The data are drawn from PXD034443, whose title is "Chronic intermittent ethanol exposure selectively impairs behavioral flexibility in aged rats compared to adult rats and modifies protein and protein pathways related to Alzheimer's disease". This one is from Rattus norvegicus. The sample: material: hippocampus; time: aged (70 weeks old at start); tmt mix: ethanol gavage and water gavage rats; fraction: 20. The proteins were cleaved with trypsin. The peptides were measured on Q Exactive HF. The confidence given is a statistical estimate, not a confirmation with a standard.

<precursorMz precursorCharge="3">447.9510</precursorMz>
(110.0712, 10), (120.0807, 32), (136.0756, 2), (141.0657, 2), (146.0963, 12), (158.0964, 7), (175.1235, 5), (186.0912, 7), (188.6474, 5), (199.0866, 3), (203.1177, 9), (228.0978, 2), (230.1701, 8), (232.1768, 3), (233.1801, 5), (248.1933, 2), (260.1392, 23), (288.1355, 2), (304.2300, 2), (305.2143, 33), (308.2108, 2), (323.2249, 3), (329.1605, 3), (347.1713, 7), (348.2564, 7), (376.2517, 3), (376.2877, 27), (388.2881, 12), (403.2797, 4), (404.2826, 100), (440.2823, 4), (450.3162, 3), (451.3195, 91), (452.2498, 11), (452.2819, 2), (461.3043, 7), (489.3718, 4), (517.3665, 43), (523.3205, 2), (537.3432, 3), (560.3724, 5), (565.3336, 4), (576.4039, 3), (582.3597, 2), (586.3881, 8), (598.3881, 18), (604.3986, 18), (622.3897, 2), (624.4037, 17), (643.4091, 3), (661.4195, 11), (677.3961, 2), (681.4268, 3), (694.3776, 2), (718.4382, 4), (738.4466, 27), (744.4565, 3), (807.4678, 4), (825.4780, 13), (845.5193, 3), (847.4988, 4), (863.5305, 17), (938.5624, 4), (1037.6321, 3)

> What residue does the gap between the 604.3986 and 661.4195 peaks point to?
Subtraction gives 57.0209, which matches the residue mass of glycine (G) (57.0215).

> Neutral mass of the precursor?
That works out to 1340.831 Da: (m/z − 1.00728) × 3.

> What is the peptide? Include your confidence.
[TMTpro]-VLSGT[Dehydrated]FK[TMTpro]
Posterior probability: 90%
Next best: n/a

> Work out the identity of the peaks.
120.0807 -> imm. F, 141.0657 -> int. GT[Dehydrated], 228.0978 -> int. SGT[Dehydrated], 288.1355 -> int. GT[Dehydrated]F, 305.2143 -> cleaved tag, 376.2877 -> a1, 404.2826 -> b1, 451.3195 -> y1, 489.3718 -> a2, 517.3665 -> b2, 576.4039 -> a3, 586.3881 -> b3-H2O, 598.3881 -> y2, 604.3986 -> b3, 643.4091 -> b4-H2O, 661.4195 -> b4, 681.4268 -> y3, 738.4466 -> y4, 744.4565 -> b5, 807.4678 -> y5-H2O, 825.4780 -> y5, 938.5624 -> y6

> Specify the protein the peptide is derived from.
Ethylmalonyl-CoA decarboxylase (Echdc1, Q6AYG5), residues 203 to 209.